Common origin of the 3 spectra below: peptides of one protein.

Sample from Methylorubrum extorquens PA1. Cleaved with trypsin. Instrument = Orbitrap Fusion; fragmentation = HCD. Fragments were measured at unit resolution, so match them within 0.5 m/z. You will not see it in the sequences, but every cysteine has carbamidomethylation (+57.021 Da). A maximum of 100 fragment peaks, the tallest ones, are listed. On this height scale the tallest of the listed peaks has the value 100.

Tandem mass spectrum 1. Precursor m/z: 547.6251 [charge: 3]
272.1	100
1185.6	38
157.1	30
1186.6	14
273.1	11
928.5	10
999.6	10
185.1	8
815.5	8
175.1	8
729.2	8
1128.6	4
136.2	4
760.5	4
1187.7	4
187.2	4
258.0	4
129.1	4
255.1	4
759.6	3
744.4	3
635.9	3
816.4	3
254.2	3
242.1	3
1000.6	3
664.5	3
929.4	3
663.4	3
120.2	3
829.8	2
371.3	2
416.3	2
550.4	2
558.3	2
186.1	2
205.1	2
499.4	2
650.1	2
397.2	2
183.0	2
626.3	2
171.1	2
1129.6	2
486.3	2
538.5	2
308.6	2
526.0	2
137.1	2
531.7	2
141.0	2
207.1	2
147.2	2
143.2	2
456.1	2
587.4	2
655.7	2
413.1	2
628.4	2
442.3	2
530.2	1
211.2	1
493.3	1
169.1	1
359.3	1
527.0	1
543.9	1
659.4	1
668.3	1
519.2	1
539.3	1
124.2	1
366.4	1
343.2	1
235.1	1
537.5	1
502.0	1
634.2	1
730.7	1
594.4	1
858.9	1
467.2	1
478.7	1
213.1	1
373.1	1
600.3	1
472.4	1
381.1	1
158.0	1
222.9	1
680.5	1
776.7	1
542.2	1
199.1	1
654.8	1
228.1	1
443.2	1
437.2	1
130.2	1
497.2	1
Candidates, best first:
- ALGEALAEELRTDPR | 99%
Annotated peaks:
272.1: y2+
157.1: a2+ or y1-H2O+
185.1: b2+
175.1: y1+
729.2: y13++
255.1: y2-NH3+
635.9: y11++
254.2: y2-H2O+
242.1: b3+
371.3: b4+

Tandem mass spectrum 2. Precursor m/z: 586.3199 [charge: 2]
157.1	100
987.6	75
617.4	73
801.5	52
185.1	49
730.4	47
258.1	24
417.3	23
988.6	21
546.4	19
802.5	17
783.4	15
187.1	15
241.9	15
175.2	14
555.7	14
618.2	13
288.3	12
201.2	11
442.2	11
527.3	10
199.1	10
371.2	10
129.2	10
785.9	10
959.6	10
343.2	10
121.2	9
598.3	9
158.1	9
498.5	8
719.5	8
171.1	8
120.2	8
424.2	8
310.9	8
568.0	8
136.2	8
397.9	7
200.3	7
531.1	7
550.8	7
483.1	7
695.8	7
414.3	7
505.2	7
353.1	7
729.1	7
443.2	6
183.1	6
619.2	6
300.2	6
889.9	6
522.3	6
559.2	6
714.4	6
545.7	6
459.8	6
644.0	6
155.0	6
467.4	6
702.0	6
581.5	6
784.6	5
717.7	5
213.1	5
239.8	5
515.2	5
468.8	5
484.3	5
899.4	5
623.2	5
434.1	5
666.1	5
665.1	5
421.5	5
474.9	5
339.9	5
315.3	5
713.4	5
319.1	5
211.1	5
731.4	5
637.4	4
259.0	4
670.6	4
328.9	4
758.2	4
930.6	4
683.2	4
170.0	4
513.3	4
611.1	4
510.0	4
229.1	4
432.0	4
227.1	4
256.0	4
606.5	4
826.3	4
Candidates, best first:
- ALGEALAEELR | 99%
Annotated peaks:
157.1: a2+ or y1-H2O+
987.6: y9+
617.4: y5+
801.5: y7+
185.1: b2+
730.4: y6+
417.3: y3+
988.6: y9+ M+1
546.4: y4+
802.5: y7+ M+1
783.4: y7-H2O+
175.2: y1+
618.2: y5+ M+1
288.3: y2+
442.2: b5+
527.3: a6+
371.2: b4+
343.2: a4+
424.2: b5-H2O+
414.3: a5+
784.6: y7-H2O+ M+1
713.4: y6-NH3+
731.4: y6+ M+1
930.6: y8+

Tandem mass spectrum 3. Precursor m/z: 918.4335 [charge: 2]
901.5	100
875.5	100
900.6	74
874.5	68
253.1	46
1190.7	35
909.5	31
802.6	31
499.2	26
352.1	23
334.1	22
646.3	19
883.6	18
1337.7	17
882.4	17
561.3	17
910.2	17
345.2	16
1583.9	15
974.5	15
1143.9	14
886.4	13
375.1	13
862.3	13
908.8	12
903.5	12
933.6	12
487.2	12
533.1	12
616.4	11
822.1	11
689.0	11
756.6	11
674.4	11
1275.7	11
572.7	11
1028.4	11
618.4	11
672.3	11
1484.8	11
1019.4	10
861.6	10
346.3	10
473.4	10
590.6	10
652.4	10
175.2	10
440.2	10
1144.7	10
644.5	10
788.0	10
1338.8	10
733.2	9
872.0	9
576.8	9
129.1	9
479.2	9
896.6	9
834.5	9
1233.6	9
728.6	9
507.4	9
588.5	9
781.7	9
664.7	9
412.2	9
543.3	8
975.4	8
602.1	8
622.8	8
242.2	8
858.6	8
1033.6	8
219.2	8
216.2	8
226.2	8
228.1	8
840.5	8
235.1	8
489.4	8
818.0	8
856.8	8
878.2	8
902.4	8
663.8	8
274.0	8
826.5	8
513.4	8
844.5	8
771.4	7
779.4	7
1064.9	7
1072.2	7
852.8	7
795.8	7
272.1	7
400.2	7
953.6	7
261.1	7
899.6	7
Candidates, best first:
- HDVFFSEATLQGENGGK | 99%
Annotated peaks:
253.1: b2+
1190.7: y12+
909.5: p-H2O++
802.6: y8+
499.2: b4+
352.1: b3+
334.1: b3-H2O+
646.3: b5+
1337.7: y13+
561.3: y6+
1583.9: y15+
974.5: y10+
375.1: y4+
862.3: b7+
903.5: y9+
933.6: b8+
487.2: y5-NH3+
1275.7: b11+
618.4: a5+
672.3: y7-NH3+
1484.8: y14+
1338.8: y13+ M+1
733.2: b6+
129.1: y1-H2O+
834.5: a7+
543.3: y6-H2O+ or y11-H2O++
975.4: y10+ M+1
235.1: b2-H2O+
844.5: b7-H2O+
261.1: y3+

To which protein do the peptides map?
Arginine--tRNA ligase (argS, A9W7L3).

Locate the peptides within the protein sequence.
ALGEALAEELR (64-74), ALGEALAEELRTDPR (64-78), HDVFFSEATLQGENGGK (255-271).

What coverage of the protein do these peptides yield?
32 of 585 residues covered (5%).